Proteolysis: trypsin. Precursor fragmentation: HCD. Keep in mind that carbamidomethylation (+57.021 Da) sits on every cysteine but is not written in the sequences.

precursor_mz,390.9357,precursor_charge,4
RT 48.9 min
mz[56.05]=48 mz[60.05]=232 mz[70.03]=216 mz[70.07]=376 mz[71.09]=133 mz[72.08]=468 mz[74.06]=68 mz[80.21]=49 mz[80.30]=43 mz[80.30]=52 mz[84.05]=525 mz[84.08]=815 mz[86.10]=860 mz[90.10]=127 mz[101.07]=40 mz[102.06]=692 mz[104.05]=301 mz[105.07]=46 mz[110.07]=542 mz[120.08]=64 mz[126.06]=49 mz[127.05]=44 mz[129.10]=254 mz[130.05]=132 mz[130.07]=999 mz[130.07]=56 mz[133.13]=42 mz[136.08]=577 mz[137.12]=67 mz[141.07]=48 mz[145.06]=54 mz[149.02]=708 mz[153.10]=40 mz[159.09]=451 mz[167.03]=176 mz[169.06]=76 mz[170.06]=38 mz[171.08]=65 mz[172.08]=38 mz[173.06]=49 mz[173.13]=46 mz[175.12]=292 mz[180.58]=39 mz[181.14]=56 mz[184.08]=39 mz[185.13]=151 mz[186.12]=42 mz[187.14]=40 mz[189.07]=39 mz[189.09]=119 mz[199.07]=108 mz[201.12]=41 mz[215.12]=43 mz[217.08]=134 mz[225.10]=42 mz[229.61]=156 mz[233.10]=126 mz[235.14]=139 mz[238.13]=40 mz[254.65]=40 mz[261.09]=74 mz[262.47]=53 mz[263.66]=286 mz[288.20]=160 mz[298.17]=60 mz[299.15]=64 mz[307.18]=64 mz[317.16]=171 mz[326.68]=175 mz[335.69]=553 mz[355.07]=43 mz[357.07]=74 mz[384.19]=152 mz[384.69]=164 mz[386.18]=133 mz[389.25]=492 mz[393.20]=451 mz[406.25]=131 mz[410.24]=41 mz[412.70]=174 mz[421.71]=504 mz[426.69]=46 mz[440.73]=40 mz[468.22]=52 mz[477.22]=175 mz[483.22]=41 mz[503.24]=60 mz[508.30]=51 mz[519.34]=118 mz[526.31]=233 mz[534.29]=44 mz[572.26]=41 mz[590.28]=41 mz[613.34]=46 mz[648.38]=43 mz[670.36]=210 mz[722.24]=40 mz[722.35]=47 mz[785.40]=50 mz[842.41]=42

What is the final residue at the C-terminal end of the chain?
Arginine, symbol R.

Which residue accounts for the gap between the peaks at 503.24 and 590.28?
The peaks are 87.04 apart, matching serine (S) with residue mass 87.03.

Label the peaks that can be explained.
mz,ion
175.12,y1
288.20,y2
389.25,y3
526.31,y4
263.66,y4^2
613.34,y5
307.18,y5^2
670.36,y6
335.69,y6^2
785.40,y7
393.20,y7^2
262.47,y7^3
842.41,y8
421.71,y8^2
186.12,b2
317.16,b3
503.24,b4
590.28,b5
508.30,y4-H2O
254.65,y4-H2O^2
298.17,y5-H2O^2
326.68,y6-H2O^2
384.19,y7-H2O^2
412.70,y8-H2O^2
477.22,y9-H2O^2
299.15,b3-H2O
572.26,b5-H2O
127.05,internal GS-H2O
145.06,internal GS
173.06,internal GN(deam)
189.07,internal GM
189.09,internal SE-CO
199.07,internal SE-H2O
217.08,internal SE
225.10,internal SH
60.05,Imm-S
74.06,Imm-T
84.05,Imm-E-H2O
84.08,Imm-K-NH3
86.10,Imm-L/I
102.06,Imm-E
104.05,Imm-M
110.07,Imm-H
159.09,Imm-W

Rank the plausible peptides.
KGMWSEGN(deam)GSHTIR
Confidence: very high
Other contenders: none